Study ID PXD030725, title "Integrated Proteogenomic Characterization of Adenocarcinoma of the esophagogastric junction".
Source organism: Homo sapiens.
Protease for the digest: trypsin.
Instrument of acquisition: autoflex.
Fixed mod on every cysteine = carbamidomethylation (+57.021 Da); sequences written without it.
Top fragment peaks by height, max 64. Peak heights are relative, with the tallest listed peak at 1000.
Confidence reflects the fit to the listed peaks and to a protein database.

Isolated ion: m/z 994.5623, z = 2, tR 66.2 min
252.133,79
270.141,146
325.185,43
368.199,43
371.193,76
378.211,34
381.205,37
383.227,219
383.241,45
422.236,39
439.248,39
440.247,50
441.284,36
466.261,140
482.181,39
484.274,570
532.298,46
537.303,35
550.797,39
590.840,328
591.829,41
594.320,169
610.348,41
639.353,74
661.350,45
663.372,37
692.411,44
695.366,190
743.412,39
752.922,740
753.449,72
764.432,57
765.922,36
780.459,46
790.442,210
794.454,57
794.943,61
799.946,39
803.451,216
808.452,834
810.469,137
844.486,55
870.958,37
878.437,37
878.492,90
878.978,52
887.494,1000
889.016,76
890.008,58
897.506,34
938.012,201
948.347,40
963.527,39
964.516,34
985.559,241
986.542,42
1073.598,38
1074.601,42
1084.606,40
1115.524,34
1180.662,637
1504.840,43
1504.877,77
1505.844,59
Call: LTPATPGGLPPAAAVAAAAATAK
Posterior probability: 0.90
Theoretical neutral mass: 1987.1102 Da; Explained intensity: 76%; Cleavages seen: 9 of 22; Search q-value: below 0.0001; Protein match: Poly(U)-binding-splicing factor PUF60 (PUF60, Q9UHX1); Location: 310-332; Species: Homo sapiens; Cleavage: one end was not made by the enzyme; Order not shown by the fragments: P3-A4, P6-G8, P10-A12, A14-A17, A18-K23
Fragment annotation:
252.133,79 = n/a
270.141,146 = n/a
325.185,43 = int. PGGL
368.199,43 = n/a
371.193,76 = int. TPAT
378.211,34 = n/a
381.205,37 = n/a
383.227,219 = b4
383.241,45 = n/a
422.236,39 = int. PGGLP
439.248,39 = n/a
440.247,50 = n/a
441.284,36 = n/a
466.261,140 = b5-18
482.181,39 = n/a
484.274,570 = b5
532.298,46 = y6
537.303,35 = n/a
550.797,39 = n/a
590.840,328 = y14(2+)
591.829,41 = n/a
594.320,169 = n/a
610.348,41 = n/a
639.353,74 = n/a
661.350,45 = n/a
663.372,37 = n/a
692.411,44 = n/a
695.366,190 = b8
743.412,39 = n/a
752.922,740 = y18(2+)
753.449,72 = n/a
764.432,57 = n/a
765.922,36 = n/a
780.459,46 = a9
790.442,210 = b9-18
794.454,57 = y19-18(2+)
794.943,61 = y19-17(2+)
799.946,39 = n/a
803.451,216 = y19(2+)
808.452,834 = b9
810.469,137 = n/a
844.486,55 = y10
870.958,37 = n/a
878.437,37 = n/a
878.492,90 = y21-18(2+)
878.978,52 = y21-17(2+)
887.494,1000 = y21(2+)
889.016,76 = n/a
890.008,58 = n/a
897.506,34 = y11-18
938.012,201 = y22(2+)
948.347,40 = n/a
963.527,39 = n/a
964.516,34 = n/a
985.559,241 = precursor-18(2+)
986.542,42 = n/a
1073.598,38 = b12
1074.601,42 = b12 isotope
1084.606,40 = n/a
1115.524,34 = n/a
1180.662,637 = y14
1504.840,43 = y18
1504.877,77 = n/a
1505.844,59 = y18 isotope